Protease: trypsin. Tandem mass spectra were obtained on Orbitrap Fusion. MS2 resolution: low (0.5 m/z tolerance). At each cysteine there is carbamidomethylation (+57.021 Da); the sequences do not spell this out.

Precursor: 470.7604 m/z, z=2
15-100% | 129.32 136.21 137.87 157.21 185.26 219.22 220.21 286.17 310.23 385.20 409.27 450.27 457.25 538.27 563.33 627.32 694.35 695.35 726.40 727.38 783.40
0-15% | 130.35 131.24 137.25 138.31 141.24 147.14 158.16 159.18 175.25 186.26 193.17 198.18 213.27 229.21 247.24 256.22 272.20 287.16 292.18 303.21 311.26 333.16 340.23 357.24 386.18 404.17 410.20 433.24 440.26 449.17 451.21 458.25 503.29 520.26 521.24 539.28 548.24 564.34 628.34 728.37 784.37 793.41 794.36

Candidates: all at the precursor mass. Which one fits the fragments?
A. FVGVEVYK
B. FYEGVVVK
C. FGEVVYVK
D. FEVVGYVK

Best fit: A
Counting the matched b and y ions gives 8 for A, 6 for B, 6 for C and 6 for D.

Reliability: 99%
Identified fragments: 136.21 [immonium Y] | 147.14 [y1] | 219.22 [a2] | 229.21 [b2-H2O] | 247.24 [b2] | 286.17 [b3-H2O] | 292.18 [y2-H2O] | 310.23 [y2] | 385.20 [b4-H2O] | 386.18 [b4-H2O iso1] | 409.27 [y3] | 410.20 [y3 iso1] | 520.26 [y4-H2O] | 538.27 [y4] | 539.28 [y4 iso1] | 694.35 [y6] | 695.35 [y6 iso1] | 793.41 [y7]